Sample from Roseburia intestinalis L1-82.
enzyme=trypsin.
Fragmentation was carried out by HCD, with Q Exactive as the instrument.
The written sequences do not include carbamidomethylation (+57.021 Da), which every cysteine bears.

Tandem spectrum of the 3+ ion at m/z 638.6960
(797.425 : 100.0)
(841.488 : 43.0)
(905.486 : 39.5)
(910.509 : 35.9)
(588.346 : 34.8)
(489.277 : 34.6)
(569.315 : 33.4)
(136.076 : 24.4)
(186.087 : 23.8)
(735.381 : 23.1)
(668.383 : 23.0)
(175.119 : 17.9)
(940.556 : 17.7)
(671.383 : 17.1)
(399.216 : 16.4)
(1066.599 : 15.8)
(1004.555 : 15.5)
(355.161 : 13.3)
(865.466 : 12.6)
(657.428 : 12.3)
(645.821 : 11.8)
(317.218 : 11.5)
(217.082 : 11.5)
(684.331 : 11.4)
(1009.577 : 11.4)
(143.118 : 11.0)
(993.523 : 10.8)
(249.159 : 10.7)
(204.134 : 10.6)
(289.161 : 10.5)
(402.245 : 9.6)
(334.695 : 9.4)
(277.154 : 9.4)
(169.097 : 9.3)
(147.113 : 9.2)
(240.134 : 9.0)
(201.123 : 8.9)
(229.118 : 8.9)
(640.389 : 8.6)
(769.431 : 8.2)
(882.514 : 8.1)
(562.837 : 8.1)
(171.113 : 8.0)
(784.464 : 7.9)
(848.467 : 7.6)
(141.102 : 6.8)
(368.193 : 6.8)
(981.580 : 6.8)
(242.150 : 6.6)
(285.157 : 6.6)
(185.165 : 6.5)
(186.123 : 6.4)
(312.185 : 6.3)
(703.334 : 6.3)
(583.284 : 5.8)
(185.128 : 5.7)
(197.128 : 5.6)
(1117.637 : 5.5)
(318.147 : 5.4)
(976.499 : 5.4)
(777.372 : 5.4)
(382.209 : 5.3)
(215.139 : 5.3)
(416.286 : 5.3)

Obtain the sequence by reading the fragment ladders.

A neutral mass of 1913.066 Da follows from the precursor at m/z 638.6960 with charge 3+.

y ions: C-terminus first, starting mass water plus a proton (19.018):
y1 175.119: +156.101 = R
y2 289.161: +114.042 = N
y3 402.245: +113.084 = L/I
y4 489.277: +87.032 = S
y5 588.346: +99.069 = V
y6 735.381: +147.035 = M(+15.99)
y7 848.467: +113.086 = L/I
y8 905.486: +57.019 = G
y9 1004.555: +99.069 = V
y10 1117.637: +113.082 = L/I
Going from the last y ion to the whole peptide (MH+): 796.44 = an unassigned stretch

From the N-terminus, the b series, with one proton (1.007) as its origin:
b 569.315: +568.308 = an unassigned stretch
b 668.383: +99.068 = V
b 797.425: +129.042 = E
b 910.509: +113.084 = L/I
b 1009.577: +99.068 = V
b 1066.599: +57.022 = G

Partial sequence: [568.308]VELVGLM(ox)VSLNR. Read L as L or I.

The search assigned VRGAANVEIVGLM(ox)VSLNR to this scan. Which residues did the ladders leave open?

- VRGAAN: calculated 568.308, observed 568.308
Total: 1913.052 Da calculated, 1913.066 Da from the precursor.

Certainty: high
Marked peaks: 175.119 y1 | 289.161 y2 | 402.245 y3 | 489.277 y4 | 588.346 y5 | 735.381 y6 | 368.193 y6^2+ | 848.467 y7 | 905.486 y8 | 1004.555 y9 | 1117.637 y10 | 569.315 b6 | 285.157 b6^2+ | 668.383 b7 | 334.695 b7^2+ | 797.425 b8 | 399.216 b8^2+ | 910.509 b9 | 1009.577 b10 | 1066.599 b11 | 671.383 y6-CH4SO | 784.464 y7-CH4SO | 841.488 y8-CH4SO | 940.556 y9-CH4SO | 640.389 a7 | 769.431 a8 | 882.514 a9 | 981.580 a10 | 143.118 int GL-CO | 171.113 int GL | 186.087 int AN | 201.123 int SL | 229.118 int VE | 318.147 int GLM(ox)